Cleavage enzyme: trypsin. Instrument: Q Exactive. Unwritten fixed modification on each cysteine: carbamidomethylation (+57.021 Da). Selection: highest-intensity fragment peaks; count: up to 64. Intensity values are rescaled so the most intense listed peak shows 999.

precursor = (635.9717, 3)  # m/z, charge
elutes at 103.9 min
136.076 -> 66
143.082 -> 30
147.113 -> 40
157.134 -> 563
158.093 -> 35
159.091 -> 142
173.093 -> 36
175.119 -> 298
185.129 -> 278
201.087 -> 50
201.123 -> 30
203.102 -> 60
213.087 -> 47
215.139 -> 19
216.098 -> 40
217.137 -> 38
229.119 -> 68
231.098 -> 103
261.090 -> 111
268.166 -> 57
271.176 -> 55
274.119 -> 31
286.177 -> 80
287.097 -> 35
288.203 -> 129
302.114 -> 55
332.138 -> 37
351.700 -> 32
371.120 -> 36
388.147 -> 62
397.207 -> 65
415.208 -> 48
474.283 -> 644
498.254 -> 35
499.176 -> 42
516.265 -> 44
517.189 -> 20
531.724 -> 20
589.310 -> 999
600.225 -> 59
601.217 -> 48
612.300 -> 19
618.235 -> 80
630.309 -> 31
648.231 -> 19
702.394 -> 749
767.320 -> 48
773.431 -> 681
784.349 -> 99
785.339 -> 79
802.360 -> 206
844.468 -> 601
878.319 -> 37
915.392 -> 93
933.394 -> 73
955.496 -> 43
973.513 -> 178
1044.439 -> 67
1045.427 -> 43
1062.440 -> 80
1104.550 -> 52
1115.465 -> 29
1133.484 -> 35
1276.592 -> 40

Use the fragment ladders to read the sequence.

Neutral mass 1904.893 Da (precursor m/z 635.9717, 3+).

Series: y; read from: C-terminus; start: water plus a proton (19.018):
y1 175.119: +156.101 = R
y2 288.203: +113.084 = L/I
y3 474.283: +186.080 = W
y4 589.310: +115.027 = D
y5 702.394: +113.084 = L/I
y6 773.431: +71.037 = A
y7 844.468: +71.037 = A
y8 973.513: +129.045 = E
y9 1104.550: +131.037 = M
y11 1276.592: +172.042 = a mass that would fit D + G
Interval from the last y ion to the full peptide (MH+): 629.31 = an open gap

In the b series, reading runs from the N-terminus and begins at a proton (1.007):
b2 185.129: +184.122 = a mass that would fit A + L/I
b3 286.177: +101.048 = T
b5 516.265: +230.088 = a mass that would fit E + T
b6 630.309: +114.044 = N
b8 802.360: +172.051 = a mass that would fit D + G
b9 933.394: +131.034 = M
b10 1062.440: +129.046 = E
b11 1133.484: +71.044 = A

That gives <gap 184.122>T<gap 230.088>N<gap 172.051>MEAALDWLR; these steps do not settle the rest. L = Leu or Ile.

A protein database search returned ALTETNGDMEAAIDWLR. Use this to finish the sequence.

The gap of 184.122 is AL, calculated 184.121.
The gap of 230.088 is ET, calculated 230.090.
The gap of 172.051 is GD, calculated 172.048.
Total: 1904.894 Da calculated, 1904.893 Da from the precursor.

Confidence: 99%
Ions assigned: 143.08 = internal-AA, 157.13 = a2, 158.09 = y1-NH3, 159.09 = imm. W, 173.09 = internal-EA-CO, 175.12 = y1, 185.13 = b2, 201.09 = internal-EA, 201.12 = internal-ID-CO, 203.10 = internal-TE-CO, 213.09 = internal-TE-H2O, 215.14 = internal-LT, 216.10 = internal-TN, 229.12 = internal-ID, 231.10 = internal-TE, 261.09 = internal-ME, 268.17 = b3-H2O, 271.18 = y2-NH3, 274.12 = internal-DW-CO, 286.18 = b3, 287.10 = internal-NGD, 288.20 = y2, 302.11 = internal-DW, 351.70 = y5^2, 388.15 = internal-TNGD, 397.21 = b4-H2O, 474.28 = y3, 498.25 = b5-H2O, 516.27 = b5, 589.31 = y4, 612.30 = b6-H2O, 630.31 = b6, 702.39 = y5, 773.43 = y6, 784.35 = b8-H2O, 785.34 = b8-NH3, 802.36 = b8, 844.47 = y7, 915.39 = b9-H2O, 933.39 = b9, 955.50 = y8-H2O, 973.51 = y8, 1044.44 = b10-H2O, 1062.44 = b10, 1104.55 = y9, 1115.47 = b11-H2O, 1133.48 = b11, 1276.59 = y11